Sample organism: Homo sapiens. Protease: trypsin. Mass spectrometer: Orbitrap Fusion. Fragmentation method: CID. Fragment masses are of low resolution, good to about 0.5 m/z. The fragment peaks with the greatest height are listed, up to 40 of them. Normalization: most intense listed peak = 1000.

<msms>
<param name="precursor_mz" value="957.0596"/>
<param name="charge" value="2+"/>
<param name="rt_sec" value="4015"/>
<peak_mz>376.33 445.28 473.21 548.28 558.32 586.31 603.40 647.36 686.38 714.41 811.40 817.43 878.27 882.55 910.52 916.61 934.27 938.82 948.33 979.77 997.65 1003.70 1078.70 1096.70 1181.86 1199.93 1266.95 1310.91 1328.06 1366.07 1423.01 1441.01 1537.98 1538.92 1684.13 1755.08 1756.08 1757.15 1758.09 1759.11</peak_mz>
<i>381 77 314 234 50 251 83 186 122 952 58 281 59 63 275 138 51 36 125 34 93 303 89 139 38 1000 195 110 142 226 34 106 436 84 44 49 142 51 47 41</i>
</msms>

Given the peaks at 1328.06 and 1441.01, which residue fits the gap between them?
The observed gap, 112.95, agrees with the residue mass of leucine or isoleucine (L/I), 113.08.

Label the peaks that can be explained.
y1	376.33
a3	445.28
b3	473.21
y3	548.28
a4	558.32
b4	586.31
y4	647.36
a5	686.38
b5	714.41
b6	811.40
y5	817.43
a7	882.55
b7	910.52
y6	916.61
prec-18^2	948.33
b8-18	979.77
b8	997.65
y7	1003.70
b9-18	1078.70
b9	1096.70
y9-18	1181.86
y9	1199.93
b10	1266.95
y10-17	1310.91
y10	1328.06
b11	1366.07
y11	1441.01
b13	1537.98
b13 iso1	1538.92

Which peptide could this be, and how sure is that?
[TMT6plex]-GGEIQPVSVK[Acetyl]VGDK[TMT6plex] (99%)

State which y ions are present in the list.
y1, y3, y4, y5, y6, y7, y9, y10 and y11.

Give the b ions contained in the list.
b3, b4, b5, b6, b7, b8, b9, b10, b11 and b13.